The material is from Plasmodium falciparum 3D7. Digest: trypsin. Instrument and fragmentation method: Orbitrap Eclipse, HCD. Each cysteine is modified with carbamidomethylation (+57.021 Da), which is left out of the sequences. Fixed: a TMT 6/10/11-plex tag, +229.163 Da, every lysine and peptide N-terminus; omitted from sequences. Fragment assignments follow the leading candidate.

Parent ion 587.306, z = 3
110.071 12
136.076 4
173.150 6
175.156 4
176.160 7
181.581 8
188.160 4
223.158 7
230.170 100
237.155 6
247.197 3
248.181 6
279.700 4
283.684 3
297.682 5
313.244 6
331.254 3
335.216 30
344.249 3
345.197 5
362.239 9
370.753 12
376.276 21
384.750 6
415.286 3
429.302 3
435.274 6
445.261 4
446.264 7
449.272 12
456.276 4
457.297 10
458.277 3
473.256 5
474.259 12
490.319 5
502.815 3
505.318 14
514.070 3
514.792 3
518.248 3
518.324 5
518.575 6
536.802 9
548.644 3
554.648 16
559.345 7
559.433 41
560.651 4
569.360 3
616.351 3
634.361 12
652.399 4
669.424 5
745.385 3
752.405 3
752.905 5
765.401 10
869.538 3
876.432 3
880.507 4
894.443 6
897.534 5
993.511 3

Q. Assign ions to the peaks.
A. 376.276 (y1+ +K), 505.318 (y2+ +E), 634.361 (y3+ +E), 765.401 (y4+ +M), 894.443 (y5+ +E), 993.511 (y6+ +V), 237.155 (b2++ +RS), 616.351 (y3-H2O+), 876.432 (y5-H2O+), 456.276 (b2-NH3+), 569.360 (b3-NH3+), 669.424 (b4-H3PO4+), 335.216 (b4-H3PO4++), 384.750 (b5-H3PO4++), 897.534 (b6-H3PO4+), 449.272 (b6-H3PO4++), 514.792 (b7-H3PO4++), 554.648 (prec-H3PO4+++), 230.170 (intact tag)

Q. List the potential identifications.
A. RSIT[Phospho]VEMEEK
Confidence: 99%

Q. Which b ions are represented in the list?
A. b2.

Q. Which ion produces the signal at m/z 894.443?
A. The peak at m/z 894.443 belongs to y5+, i.e. the last 5 residues (EMEEK), charge 1+.

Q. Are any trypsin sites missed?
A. Total missed: 1 (after R1).

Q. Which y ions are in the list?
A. y1, y2, y3, y4, y5 and y6.